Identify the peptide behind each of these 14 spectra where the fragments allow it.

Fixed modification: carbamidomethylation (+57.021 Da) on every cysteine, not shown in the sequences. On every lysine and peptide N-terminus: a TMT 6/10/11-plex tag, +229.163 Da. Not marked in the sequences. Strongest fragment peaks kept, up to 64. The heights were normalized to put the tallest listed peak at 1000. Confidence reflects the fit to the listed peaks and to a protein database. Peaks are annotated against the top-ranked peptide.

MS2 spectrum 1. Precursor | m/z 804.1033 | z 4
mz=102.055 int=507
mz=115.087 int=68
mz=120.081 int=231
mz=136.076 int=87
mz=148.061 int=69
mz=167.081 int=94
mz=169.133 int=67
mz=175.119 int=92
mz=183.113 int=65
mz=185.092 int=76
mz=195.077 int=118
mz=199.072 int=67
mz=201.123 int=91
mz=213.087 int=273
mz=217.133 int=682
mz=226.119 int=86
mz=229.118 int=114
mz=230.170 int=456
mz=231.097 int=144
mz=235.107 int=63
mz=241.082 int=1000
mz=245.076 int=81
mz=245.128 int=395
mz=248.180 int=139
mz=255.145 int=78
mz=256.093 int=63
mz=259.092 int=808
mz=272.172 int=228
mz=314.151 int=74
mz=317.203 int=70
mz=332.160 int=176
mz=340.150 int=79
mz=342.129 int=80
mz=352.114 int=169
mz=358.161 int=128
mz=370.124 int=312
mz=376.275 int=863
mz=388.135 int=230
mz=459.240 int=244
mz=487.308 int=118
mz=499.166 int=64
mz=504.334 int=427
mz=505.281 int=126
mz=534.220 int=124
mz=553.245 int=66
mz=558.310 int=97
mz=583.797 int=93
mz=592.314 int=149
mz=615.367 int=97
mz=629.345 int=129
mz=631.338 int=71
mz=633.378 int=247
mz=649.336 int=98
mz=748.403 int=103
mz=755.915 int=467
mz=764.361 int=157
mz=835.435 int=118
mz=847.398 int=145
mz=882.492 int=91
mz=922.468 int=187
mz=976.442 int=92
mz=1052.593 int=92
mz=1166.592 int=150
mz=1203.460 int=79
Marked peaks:
376.275	y1 +K
504.334	y2 +Q
633.378	y3 +E
748.403	y4 +D
835.435	y5 +S
922.468	y6 +S
1166.592	y8 +PF
583.797	y8(2+)
317.203	b1 +S
505.281	b3 +ST
592.314	b4 +S
649.336	b5 +G
764.361	b6 +D
1203.460	b9 +T[Phospho]EE
487.308	y2-17
615.367	y3-18
847.398	b7-98
976.442	b8-98
314.151	internal-PFS-18
332.160	internal-PFS
340.150	internal-EEV-18
358.161	internal-EEV
370.124	internal-EEE-18
388.135	internal-EEE
534.220	internal-PFSSD
102.055	E immonium
120.081	F immonium
230.170	intact tag
Best candidate: SSTSGDT[Phospho]EEEEEEEVVPFSSDEQK via the M+1 peak - 0.99
Theoretical neutral mass: 3211.3859 Da
Explained intensity: 46%
Organism: Homo sapiens

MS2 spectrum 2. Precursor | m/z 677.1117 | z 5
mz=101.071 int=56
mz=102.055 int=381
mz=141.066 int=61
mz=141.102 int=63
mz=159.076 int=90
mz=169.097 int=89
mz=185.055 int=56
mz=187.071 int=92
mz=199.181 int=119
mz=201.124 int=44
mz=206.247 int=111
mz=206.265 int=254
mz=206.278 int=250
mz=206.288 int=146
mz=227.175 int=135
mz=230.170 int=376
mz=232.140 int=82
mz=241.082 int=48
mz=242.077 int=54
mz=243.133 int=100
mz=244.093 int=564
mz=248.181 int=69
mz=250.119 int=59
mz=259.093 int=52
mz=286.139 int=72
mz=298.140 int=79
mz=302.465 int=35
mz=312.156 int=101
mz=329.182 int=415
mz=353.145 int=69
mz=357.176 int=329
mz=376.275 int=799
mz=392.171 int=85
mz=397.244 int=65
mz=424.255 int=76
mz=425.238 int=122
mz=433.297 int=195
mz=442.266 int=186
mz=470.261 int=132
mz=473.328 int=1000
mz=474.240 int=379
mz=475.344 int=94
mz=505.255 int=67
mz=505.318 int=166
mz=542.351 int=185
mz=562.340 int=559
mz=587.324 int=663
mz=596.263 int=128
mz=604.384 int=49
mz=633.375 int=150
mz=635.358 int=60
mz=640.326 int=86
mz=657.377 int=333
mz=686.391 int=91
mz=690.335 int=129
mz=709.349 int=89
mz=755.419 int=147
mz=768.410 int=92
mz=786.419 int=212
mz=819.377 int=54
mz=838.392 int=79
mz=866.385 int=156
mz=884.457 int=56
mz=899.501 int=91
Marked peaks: no assignments
Best candidate: unidentified

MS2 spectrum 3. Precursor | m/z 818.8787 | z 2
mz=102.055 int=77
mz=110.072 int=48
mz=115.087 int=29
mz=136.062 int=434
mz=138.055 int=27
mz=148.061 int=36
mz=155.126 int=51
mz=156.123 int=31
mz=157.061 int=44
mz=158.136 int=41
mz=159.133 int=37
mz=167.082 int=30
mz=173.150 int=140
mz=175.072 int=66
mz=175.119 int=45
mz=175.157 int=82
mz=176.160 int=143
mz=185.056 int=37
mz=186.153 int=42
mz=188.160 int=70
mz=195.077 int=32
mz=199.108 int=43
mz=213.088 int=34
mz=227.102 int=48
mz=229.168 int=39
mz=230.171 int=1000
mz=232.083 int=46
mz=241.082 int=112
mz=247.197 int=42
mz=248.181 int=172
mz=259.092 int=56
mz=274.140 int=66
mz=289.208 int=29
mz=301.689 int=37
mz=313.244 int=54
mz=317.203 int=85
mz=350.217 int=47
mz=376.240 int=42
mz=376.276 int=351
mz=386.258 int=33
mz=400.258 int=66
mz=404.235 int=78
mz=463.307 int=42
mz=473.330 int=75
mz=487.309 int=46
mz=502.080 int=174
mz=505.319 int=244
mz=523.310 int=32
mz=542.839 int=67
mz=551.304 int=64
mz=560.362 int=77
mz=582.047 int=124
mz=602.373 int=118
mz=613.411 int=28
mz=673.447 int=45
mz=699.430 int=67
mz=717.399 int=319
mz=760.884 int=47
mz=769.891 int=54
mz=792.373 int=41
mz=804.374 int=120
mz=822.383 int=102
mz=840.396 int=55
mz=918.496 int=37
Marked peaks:
376.276	y1 +K
505.319	y2 +E
717.399	y4 +PD
317.203	b1 +S
404.235	b2 +S
551.304	b3 +F
487.309	y2-18
822.383	b6-98
289.208	a1
376.240	a2
523.310	a3
769.891	p-98(2+)
102.055	E immonium
230.171	intact tag
Best candidate: SSFSS[Phospho]DPDEK - 0.60 / SSFS[Phospho]SDPDEK - 0.35
Organism: Homo sapiens

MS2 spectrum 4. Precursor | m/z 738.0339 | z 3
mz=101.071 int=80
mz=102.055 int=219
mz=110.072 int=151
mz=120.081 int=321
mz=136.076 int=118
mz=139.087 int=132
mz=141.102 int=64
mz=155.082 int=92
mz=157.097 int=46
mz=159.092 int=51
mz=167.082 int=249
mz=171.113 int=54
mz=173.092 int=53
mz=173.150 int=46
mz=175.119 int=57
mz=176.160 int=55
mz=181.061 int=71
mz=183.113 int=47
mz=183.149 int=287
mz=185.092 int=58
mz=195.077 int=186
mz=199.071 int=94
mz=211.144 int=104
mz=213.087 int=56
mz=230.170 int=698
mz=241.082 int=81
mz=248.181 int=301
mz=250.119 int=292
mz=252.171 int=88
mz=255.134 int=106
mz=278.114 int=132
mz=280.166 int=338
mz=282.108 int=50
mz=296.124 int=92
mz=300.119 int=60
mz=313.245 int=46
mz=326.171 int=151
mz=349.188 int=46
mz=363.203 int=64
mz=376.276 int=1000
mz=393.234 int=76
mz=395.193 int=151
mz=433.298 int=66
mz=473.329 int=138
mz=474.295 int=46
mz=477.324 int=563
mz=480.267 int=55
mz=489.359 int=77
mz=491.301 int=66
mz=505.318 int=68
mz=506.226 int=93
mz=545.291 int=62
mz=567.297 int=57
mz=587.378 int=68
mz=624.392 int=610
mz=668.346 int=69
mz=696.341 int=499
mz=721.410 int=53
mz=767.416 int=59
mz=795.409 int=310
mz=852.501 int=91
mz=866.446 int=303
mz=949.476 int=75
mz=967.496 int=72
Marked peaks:
376.276	y1 +K
477.324	y2 +T
624.392	y3 +F
852.501	y5 +LD
393.234	b1 +Y
480.267	b2 +S
567.297	b3 +S
696.341	b4 +E
795.409	b5 +V
866.446	b6 +A
967.496	b7 +T
721.410	y4-18
949.476	b7-18
668.346	a4
767.416	a5
155.082	internal-AT-18
171.113	internal-VA
173.092	internal-AT
183.149	internal-PL-28
211.144	internal-PL
326.171	internal-PLD
102.055	E immonium
120.081	F immonium
136.076	Y immonium
230.170	intact tag
Best candidate: YSSEVATES[Phospho]PLDFTK - 0.98
Theoretical neutral mass: 2211.0754 Da
Mass error: +2.0 ppm
Explained intensity: 60%
Organism: Homo sapiens

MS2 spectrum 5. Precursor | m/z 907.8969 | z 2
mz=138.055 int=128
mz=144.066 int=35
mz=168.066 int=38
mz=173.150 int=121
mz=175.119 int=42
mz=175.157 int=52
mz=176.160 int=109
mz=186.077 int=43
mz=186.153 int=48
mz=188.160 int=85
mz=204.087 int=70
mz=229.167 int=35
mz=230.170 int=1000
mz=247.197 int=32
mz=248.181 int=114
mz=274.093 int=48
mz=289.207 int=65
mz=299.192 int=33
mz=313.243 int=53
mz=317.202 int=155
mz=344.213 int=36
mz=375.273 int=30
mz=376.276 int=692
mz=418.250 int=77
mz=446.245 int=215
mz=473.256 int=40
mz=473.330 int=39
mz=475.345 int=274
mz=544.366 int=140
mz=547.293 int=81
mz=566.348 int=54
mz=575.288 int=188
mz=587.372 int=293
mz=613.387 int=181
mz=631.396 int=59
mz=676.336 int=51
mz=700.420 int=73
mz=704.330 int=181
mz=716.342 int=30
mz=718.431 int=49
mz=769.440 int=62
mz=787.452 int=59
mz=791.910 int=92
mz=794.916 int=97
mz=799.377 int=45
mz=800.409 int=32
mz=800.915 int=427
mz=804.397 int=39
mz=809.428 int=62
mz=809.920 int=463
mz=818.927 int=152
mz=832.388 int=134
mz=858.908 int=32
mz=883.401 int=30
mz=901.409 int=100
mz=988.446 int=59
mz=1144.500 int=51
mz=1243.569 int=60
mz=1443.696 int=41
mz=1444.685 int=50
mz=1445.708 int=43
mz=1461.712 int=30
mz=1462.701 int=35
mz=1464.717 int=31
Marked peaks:
376.276	y1 +K
475.345	y2 +V
317.202	b1 +S
446.245	b2 +E
575.288	b3 +E
704.330	b4 +E
832.388	b5 +Q
544.366	y3-98
631.396	y4-98
718.431	y5-98
799.377	y5-17
901.409	b6-98
988.446	b7-98
289.207	a1
418.250	a2
547.293	a3
676.336	a4
804.397	a5
858.908	p-98(2+)
230.170	intact tag
Best candidate: SEEEQS[Phospho]SSS[Phospho]VK - 0.90 / SEEEQS[Phospho]SS[Phospho]SVK - 0.05
Theoretical neutral mass: 1813.7790 Da
Mass error: +0.2 ppm
Explained intensity: 50%
Organism: Homo sapiens

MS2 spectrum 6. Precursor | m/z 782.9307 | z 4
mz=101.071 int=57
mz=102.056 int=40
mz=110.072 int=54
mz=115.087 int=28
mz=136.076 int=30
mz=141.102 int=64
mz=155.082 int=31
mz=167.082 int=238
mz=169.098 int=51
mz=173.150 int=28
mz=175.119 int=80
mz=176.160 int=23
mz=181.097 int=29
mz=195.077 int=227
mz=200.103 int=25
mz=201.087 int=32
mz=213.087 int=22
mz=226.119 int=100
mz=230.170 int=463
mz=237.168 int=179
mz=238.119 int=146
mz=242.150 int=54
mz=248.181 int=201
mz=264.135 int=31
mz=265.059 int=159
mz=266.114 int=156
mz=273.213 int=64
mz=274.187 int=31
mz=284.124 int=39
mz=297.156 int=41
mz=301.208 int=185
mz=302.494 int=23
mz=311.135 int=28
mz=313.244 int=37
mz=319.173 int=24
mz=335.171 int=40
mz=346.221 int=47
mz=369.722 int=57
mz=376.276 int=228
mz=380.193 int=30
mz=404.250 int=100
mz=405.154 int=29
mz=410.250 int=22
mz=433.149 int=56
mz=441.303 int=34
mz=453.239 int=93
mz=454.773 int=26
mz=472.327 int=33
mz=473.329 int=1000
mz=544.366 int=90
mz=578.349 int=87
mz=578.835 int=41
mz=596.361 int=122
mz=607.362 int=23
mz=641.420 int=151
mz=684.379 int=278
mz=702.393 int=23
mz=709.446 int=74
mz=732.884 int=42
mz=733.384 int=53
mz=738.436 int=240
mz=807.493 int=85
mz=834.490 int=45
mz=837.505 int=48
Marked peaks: no assignments
Best candidate: no confident match

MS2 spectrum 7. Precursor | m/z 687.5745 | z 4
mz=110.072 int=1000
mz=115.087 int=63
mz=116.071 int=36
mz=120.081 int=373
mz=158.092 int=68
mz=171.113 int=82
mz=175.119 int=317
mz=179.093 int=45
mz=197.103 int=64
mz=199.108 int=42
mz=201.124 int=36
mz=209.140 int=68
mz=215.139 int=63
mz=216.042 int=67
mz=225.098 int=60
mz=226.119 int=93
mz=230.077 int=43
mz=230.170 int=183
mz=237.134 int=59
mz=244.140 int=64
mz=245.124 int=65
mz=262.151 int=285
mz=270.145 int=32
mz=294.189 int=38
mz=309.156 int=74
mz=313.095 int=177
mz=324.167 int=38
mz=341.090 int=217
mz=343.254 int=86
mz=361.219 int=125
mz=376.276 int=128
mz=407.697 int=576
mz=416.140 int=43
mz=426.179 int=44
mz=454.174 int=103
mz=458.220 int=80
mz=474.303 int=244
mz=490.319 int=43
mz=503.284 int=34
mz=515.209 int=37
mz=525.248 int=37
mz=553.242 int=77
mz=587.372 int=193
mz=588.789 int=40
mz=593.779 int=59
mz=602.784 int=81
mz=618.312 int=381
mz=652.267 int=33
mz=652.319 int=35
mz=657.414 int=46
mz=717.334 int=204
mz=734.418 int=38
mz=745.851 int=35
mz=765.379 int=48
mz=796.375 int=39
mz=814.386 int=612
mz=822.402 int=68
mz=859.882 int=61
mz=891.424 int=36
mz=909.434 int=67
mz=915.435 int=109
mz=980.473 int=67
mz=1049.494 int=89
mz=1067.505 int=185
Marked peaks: no assignments
Best candidate: no peptide assigned

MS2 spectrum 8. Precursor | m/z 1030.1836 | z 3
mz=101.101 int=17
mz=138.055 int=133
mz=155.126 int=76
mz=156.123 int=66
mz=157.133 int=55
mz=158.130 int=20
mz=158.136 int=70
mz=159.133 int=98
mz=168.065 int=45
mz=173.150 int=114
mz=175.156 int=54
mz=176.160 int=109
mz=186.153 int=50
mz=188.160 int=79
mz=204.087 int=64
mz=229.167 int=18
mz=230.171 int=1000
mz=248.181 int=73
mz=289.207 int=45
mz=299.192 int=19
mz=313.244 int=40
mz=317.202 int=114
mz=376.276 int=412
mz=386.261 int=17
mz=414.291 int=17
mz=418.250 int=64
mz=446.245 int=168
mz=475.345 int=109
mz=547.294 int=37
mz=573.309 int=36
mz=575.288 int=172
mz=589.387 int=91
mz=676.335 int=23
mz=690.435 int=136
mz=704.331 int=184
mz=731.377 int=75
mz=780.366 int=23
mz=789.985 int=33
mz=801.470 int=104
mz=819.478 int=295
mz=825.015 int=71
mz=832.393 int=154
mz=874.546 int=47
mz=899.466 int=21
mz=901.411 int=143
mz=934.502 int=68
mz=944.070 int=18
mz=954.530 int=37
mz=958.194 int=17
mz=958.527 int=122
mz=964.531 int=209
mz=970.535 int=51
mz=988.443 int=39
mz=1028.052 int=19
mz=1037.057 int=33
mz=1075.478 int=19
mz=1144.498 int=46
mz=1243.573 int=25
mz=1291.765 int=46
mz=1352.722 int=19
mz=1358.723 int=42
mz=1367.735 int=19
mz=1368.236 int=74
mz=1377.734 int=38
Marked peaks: no assignments
Best candidate: unidentified

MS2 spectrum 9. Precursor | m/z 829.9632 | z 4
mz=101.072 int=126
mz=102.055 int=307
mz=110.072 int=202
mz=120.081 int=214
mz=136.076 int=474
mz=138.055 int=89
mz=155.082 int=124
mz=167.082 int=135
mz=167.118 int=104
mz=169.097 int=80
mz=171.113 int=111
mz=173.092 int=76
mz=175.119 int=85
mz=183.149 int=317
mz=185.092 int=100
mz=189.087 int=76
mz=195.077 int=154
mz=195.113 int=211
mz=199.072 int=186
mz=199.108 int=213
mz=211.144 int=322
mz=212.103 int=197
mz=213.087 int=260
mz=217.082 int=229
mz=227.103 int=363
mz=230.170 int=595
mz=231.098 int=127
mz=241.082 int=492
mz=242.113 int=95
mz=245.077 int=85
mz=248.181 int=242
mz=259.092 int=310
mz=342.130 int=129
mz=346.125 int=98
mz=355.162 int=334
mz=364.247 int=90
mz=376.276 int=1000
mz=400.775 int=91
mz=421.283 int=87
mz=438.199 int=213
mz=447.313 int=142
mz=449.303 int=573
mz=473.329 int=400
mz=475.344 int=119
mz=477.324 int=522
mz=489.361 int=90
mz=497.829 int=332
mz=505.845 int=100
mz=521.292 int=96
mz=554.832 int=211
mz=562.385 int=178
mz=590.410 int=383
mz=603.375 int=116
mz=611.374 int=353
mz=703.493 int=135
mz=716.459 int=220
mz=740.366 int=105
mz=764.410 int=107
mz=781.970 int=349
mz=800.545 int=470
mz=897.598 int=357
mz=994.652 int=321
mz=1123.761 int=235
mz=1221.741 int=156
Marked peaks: no assignments
Best candidate: no confident match

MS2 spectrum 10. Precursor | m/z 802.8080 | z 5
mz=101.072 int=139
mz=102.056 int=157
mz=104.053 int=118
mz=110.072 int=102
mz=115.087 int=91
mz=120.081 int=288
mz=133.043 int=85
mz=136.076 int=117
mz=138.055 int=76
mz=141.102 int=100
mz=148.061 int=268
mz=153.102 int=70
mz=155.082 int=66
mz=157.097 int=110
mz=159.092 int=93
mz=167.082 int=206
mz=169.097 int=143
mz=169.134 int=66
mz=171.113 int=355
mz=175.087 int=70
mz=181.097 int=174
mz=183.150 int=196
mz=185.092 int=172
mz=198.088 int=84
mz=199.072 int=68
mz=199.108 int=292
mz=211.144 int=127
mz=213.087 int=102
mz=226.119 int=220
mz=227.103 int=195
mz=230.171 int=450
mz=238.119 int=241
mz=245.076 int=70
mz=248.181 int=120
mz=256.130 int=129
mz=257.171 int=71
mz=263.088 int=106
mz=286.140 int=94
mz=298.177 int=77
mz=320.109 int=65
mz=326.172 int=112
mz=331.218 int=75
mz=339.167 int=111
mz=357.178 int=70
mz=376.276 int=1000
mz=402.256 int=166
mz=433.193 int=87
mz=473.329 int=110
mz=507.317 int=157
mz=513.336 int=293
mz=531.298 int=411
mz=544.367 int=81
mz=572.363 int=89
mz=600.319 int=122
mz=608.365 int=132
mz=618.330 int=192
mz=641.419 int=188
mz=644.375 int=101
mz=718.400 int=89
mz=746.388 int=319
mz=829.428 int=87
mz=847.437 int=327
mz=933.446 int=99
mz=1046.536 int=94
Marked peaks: no assignments
Best candidate: none found

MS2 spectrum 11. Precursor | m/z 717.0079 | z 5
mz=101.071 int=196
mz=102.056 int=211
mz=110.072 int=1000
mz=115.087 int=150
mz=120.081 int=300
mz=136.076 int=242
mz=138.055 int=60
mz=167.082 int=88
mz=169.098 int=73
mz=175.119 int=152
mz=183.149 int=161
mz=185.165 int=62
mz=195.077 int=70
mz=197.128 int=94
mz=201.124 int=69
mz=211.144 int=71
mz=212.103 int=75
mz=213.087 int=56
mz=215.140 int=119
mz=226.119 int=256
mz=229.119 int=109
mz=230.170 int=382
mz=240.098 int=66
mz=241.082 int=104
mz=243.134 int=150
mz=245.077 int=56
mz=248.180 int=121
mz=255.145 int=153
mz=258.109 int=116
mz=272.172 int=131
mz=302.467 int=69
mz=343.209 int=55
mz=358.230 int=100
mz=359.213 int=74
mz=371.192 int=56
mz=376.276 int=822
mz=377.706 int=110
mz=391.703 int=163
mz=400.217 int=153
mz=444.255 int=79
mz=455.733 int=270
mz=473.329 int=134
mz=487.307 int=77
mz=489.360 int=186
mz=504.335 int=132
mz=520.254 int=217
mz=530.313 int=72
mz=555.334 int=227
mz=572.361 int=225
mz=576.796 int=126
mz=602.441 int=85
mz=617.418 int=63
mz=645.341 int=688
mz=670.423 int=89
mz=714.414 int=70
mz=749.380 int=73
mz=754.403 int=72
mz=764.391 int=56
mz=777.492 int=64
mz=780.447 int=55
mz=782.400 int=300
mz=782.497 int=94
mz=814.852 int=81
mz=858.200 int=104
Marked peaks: no assignments
Best candidate: none found

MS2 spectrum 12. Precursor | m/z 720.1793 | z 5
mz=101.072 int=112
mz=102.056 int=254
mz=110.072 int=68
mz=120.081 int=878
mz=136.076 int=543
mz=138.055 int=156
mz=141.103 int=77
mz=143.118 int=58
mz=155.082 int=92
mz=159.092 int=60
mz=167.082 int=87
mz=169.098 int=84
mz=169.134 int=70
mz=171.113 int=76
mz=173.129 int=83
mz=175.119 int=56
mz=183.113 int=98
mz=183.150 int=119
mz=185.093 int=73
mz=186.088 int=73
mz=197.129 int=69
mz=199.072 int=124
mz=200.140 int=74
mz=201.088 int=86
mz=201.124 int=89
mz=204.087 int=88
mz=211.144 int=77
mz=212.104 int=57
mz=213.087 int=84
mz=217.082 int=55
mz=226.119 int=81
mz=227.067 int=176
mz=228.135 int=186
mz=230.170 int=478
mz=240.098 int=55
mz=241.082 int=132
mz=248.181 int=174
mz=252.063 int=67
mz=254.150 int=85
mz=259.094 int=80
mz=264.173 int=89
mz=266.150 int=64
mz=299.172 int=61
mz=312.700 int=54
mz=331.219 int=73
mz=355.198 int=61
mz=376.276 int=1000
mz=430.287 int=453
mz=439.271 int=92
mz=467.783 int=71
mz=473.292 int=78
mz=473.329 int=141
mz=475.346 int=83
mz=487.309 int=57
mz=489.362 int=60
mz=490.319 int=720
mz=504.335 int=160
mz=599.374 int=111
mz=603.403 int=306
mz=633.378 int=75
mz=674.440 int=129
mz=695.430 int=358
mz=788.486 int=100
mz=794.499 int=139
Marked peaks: no assignments
Best candidate: none found

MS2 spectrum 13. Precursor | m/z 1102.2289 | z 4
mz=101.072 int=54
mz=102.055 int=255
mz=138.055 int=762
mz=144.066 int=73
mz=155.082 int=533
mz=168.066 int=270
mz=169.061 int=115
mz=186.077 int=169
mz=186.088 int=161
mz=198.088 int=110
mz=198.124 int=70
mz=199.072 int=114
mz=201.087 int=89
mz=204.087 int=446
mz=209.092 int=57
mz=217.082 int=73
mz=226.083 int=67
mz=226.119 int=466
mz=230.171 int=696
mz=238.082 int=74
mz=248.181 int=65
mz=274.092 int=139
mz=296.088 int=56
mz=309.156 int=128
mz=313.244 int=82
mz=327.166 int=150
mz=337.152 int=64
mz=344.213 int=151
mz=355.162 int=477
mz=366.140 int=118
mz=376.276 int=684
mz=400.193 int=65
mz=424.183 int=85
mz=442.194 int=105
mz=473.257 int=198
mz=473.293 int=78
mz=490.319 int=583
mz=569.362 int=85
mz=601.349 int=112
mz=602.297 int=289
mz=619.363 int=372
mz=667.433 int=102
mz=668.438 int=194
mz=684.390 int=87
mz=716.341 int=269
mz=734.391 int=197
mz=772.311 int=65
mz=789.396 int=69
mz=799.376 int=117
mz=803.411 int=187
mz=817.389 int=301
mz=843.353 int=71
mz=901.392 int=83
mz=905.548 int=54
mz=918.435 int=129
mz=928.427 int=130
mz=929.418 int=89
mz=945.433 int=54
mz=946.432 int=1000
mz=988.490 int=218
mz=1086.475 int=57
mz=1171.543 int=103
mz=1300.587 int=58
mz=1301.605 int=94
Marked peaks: no assignments
Best candidate: unknown

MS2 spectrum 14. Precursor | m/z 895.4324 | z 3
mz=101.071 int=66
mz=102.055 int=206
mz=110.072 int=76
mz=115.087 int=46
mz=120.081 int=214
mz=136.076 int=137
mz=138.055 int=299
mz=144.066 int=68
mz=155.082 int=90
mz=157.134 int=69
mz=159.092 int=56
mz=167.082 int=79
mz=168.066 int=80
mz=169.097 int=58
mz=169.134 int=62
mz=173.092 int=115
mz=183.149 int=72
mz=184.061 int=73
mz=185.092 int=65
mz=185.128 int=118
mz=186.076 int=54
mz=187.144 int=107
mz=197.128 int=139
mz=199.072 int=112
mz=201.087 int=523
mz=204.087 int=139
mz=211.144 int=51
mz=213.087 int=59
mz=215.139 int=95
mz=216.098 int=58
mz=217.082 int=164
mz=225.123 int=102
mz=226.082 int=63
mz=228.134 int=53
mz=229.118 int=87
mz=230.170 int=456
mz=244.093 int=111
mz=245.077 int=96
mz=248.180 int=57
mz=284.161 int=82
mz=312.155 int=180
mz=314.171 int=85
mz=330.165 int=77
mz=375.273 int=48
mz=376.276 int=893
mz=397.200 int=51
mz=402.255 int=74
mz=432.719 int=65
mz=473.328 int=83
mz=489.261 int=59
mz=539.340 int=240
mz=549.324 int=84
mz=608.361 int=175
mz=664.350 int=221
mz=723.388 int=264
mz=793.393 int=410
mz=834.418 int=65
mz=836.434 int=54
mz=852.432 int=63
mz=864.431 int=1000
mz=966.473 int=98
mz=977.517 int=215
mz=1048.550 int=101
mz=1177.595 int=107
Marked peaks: no assignments
Best candidate: unknown

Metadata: Source organism: Homo sapiens. The instrument was Q Exactive.